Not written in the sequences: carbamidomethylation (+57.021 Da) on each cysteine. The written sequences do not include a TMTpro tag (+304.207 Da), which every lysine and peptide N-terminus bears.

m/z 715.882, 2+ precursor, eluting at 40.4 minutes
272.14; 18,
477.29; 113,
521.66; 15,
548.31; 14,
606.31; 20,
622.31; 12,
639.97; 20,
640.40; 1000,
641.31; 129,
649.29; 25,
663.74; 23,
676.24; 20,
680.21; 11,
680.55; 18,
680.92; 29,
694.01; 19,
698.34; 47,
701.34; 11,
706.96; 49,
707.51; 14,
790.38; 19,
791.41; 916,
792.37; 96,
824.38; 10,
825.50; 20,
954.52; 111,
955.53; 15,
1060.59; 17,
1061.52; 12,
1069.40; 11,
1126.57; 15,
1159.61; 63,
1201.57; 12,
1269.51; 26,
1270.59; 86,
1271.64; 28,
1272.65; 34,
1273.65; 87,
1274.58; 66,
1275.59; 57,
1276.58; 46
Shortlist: {"GDAQDPTAVPR": "firm, 99%"}
Modified residues: only the fixed ones | Formula: C54[13C]7H100N16[15N]2O21 | Calculated mass: 1429.7486 Da | Explained intensity: 76% | Species: Streptomyces formicae | Order taken from the database: G1-D2, Q4-D5, P6-A8, P10-R11
Peaks accounted for:
y2 272.14
b2 477.29
b3 548.31
y6 640.40
y6+i 641.31
precursor-18^2 706.96
b5 791.41
b5+i 792.37
y9 954.52
y9+i 955.53
b8 1060.59
b8+i 1061.52
b9 1159.61

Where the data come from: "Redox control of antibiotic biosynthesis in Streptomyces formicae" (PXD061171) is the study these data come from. The origin of the sample is Streptomyces formicae. Conditions of this sample: material: whole-cell biomass; medium: SFM agar; time: 5 days growth. Digestion: trypsin. The fragmentation method was CID, and the measurements were made on Orbitrap Eclipse. Fragment m/z values are accurate only to about 0.5.